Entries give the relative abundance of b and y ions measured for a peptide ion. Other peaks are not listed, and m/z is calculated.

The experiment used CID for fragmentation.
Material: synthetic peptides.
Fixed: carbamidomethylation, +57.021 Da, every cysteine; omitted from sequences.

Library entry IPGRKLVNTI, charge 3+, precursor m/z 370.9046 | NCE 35
132.102 <28> (y(1)), 211.144 <8> (b(2)), 233.150 <10> (y(2)), 268.166 <1> (b(3)), 276.684 <1> (b(5)++), 333.227 <64> (b(6)++)
344.224 <6> (y(6)++), 347.193 <3> (y(3)), 382.761 <6> (b(7)++), 422.274 <1> (y(7)++), 439.782 <28> (b(8)++), 446.261 <1> (y(4))
450.785 <59> (y(8)++), 490.306 <365> (b(9)++), 499.311 <999> (y(9)++), 552.362 <1> (b(5)), 559.345 <1> (y(5)), 665.446 <1> (b(6))
687.440 <1> (y(6)), 764.514 <1> (b(7)), 878.557 <1> (b(8))

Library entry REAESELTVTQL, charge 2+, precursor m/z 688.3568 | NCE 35
260.160 <85> (y(2)), 286.151 <11> (b(2)), 357.188 <27> (b(3)), 361.208 <402> (y(3)), 408.198 <14> (b(7)++), 458.722 <67> (b(8)++)
460.277 <89> (y(4)), 486.231 <74> (b(4)), 508.256 <80> (b(9)++), 558.780 <318> (b(10)++), 561.324 <173> (y(5)), 573.263 <56> (b(5))
622.810 <627> (b(11)++), 674.408 <79> (y(6)), 702.305 <66> (b(6)), 803.451 <8> (y(7)), 815.389 <297> (b(7)), 890.483 <33> (y(8))
916.437 <263> (b(8)), 1015.505 <999> (b(9)), 1019.526 <2> (y(9)), 1090.563 <7> (y(10)), 1116.553 <271> (b(10)), 1244.612 <14> (b(11))

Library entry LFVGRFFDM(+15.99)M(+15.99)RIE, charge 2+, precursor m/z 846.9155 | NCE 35
261.145 <10> (y(2)), 261.160 <10> (b(2)), 360.228 <2> (b(3)), 413.675 <3> (y(6)++), 417.246 <14> (y(3)), 417.250 <14> (b(4))
434.247 <4> (b(7)++), 487.210 <2> (y(7)++), 491.761 <1> (b(8)++), 564.281 <13> (y(4)), 565.279 <4> (b(9)++), 573.351 <28> (b(5))
638.794 <13> (y(9)++), 638.796 <13> (b(10)++), 667.305 <8> (y(10)++), 711.316 <406> (y(5)), 716.839 <104> (y(11)++), 716.847 <104> (b(11)++)
720.419 <12> (b(6)), 773.389 <65> (b(12)++), 790.373 <3> (y(12)++), 826.343 <23> (y(6)), 867.488 <26> (b(7)), 973.412 <11> (y(7))
982.515 <999> (b(8)), 1120.480 <22> (y(8)), 1129.550 <13> (b(9)), 1276.581 <6> (y(9)), 1276.585 <6> (b(10)), 1333.603 <2> (y(10))
1432.671 <1> (y(11)), 1432.686 <1> (b(11)), 1545.771 <1> (b(12))